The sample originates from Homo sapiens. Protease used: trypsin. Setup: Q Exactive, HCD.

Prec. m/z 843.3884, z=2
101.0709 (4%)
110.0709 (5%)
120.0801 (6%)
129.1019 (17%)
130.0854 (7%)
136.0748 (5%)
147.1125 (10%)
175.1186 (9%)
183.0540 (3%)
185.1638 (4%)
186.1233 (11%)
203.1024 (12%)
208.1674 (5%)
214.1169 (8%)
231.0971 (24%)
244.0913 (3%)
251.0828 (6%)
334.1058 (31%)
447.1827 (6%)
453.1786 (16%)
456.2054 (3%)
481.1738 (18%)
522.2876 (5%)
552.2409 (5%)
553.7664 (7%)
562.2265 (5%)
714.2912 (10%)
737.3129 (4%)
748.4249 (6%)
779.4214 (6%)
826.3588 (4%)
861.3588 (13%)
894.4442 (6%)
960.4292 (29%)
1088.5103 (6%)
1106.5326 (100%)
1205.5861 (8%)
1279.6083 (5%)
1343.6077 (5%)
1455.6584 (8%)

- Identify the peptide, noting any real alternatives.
  TECFVPDDKEEFVK - 0.99

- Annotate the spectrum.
  m/z 120.0801: imm. F
m/z 129.1019: y1-H2O
m/z 130.0854: y1-NH3
m/z 147.1125: y1
m/z 203.1024: a2
m/z 231.0971: b2
m/z 251.0828: CF internal
m/z 334.1058: b3
m/z 453.1786: a4
m/z 456.2054: PDDK internal
m/z 481.1738: b4
m/z 522.2876: y4
m/z 553.7664: y9²⁺
m/z 562.2265: b5-H2O
m/z 714.2912: PDDKEE internal
m/z 779.4214: y6
m/z 894.4442: y7
m/z 1088.5103: y9-H2O
m/z 1106.5326: y9
m/z 1205.5861: y10
m/z 1455.6584: y12

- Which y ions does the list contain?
  y1, y4, y6, y7, y9, y10 and y12.

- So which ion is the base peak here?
  Identity of m/z 1106.5326: y9 - the last 9 residues (PDDKEEFVK), charge 1+.

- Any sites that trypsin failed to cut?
  1: after K9.

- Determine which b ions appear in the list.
  b2, b3 and b4.